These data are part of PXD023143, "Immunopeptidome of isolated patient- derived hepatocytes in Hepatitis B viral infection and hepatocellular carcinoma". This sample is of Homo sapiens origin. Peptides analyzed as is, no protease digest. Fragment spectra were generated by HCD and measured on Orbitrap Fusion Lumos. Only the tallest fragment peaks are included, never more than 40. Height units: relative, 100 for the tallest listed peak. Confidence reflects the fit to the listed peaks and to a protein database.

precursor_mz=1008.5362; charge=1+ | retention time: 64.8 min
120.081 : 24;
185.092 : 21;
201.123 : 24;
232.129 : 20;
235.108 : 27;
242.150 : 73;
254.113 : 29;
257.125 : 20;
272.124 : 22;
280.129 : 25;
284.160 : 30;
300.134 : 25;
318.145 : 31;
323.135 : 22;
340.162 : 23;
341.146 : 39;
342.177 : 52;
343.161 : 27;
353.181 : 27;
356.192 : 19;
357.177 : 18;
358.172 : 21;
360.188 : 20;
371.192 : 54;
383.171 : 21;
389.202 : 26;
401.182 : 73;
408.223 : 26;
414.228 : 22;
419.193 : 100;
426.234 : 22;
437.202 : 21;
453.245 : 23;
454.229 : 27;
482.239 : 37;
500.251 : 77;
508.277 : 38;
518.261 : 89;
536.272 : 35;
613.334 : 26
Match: FSTTVIQNV
Match probability: 99%
Modified residues: none; Mass error: +0.2 ppm; Explained intensity: 35%; Cleavages seen: 5 of 8; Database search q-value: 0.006; Protein's organism: Homo sapiens; Neutral mass: 1007.529 Da; Order taken from the database: F1-S2, N8-V9
Labelled peaks: F immonium (120.08), y2 (232.13), b2 (235.11), y3-H2O (342.18), internal-IQN (356.19), y3 (360.19), internal-STTV (389.20), b4-H2O (419.19), b4 (437.20), a5 (508.28), b5-H2O (518.26), b5 (536.27)